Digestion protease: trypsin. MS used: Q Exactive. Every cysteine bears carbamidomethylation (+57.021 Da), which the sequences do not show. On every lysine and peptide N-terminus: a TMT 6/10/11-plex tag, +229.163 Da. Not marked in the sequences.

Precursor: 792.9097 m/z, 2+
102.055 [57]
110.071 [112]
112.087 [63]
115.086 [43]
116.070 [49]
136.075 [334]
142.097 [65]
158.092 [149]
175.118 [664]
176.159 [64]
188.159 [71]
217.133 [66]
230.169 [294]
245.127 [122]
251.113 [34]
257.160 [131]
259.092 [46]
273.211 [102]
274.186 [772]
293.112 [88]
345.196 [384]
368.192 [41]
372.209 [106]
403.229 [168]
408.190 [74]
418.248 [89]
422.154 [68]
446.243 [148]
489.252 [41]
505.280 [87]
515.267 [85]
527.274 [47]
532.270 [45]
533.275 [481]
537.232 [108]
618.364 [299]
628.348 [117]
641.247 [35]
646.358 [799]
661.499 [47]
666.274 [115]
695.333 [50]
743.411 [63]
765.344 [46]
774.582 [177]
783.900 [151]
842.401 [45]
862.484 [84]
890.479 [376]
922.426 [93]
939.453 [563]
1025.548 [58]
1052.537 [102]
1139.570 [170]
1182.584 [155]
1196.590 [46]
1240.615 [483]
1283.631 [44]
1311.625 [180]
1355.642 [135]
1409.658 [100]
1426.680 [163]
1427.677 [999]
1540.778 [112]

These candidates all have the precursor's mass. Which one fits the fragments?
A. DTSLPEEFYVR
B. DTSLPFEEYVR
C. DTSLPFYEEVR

Selected: C, DTSLPFYEEVR. How many b and y ions does each candidate match? 13 for A, 15 for B and 18 for C.

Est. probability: 99%
Peak assignments:
m/z 102.06: imm E
m/z 112.09: imm R-NH3
m/z 136.08: imm Y
m/z 158.09: y1-NH3
m/z 175.12: y1
m/z 217.13: int(PF-CO)
m/z 230.17: intact tag
m/z 245.13: int(PF)
m/z 257.16: y2-NH3
m/z 259.09: int(EE)
m/z 274.19: y2
m/z 293.11: int(YE)
m/z 345.20: b1
m/z 403.23: y3
m/z 408.19: int(PFY)
m/z 418.25: a2
m/z 422.15: int(YEE)
m/z 446.24: b2
m/z 505.28: a3
m/z 515.27: b3-H2O
m/z 532.27: y4
m/z 533.28: b3
m/z 537.23: int(PFYE)
m/z 618.36: a4
m/z 628.35: b4-H2O
m/z 646.36: b4
m/z 666.27: int(PFYEE)
m/z 695.33: y5
m/z 743.41: b5
m/z 765.34: int(PFYEEV)
m/z 783.90: p-H2O 2+
m/z 842.40: y6
m/z 862.48: a6
m/z 890.48: b6
m/z 922.43: y7-NH3
m/z 939.45: y7
m/z 1052.54: y8
m/z 1139.57: y9
m/z 1182.58: b8
m/z 1240.62: y10
m/z 1283.63: a9
m/z 1311.63: b9